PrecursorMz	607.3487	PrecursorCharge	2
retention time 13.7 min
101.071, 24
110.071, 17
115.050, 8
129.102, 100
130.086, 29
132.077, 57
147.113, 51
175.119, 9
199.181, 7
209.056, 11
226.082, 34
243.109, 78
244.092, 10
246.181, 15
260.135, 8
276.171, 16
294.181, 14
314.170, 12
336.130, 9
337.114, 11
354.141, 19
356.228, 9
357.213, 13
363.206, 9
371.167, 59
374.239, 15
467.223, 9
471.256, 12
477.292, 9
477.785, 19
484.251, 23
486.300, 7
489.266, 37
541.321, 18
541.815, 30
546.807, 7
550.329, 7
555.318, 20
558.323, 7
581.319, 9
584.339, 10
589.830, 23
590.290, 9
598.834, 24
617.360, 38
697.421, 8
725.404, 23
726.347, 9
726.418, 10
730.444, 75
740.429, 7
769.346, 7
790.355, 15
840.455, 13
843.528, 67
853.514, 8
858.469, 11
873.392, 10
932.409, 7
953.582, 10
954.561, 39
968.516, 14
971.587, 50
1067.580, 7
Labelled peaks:
147.11	y1 +K
246.18	y2 +V
374.24	y3 +Q
489.27	y4 +D
617.36	y5 +K
730.44	y6 +L
843.53	y7 +I
971.59	y8 +Q
486.30	y8^2+
550.33	y9^2+ +Q
243.11	b2 +NQ
371.17	b3 +Q
484.25	b4 +I
840.46	b7 +LKD
968.52	b8 +Q
1067.58	b9 +V
129.10	y1-H2O
130.09	y1-NH3
356.23	y3-H2O
357.21	y3-NH3
471.26	y4-H2O
953.58	y8-H2O
954.56	y8-NH3
477.29	y8-H2O^2+
477.79	y8-NH3^2+
541.32	y9-H2O^2+
541.82	y9-NH3^2+
226.08	b2-NH3
354.14	b3-NH3
467.22	b4-NH3
598.83	precursor-NH3^2+
244.09	internal DQ
101.07	imm. Q
Assignment: NQQILKDQVK
Conf.: 0.99
Alternatives: none
PTMs: none | Theoretical neutral mass: 1212.6826 Da | Precursor error: +0.2 ppm | Share of listed intensity explained: 71% | Cleavages seen: 9 of 9 | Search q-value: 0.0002 | Precursor neutral mass: 1212.683 Da | Order taken from the database: none

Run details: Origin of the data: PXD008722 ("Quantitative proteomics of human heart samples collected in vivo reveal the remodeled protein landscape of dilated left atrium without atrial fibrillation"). Sample species: Homo sapiens. Proteins were subjected to digestion with trypsin. The mass spectrometer used was Q Exactive, with HCD as the fragmentation method.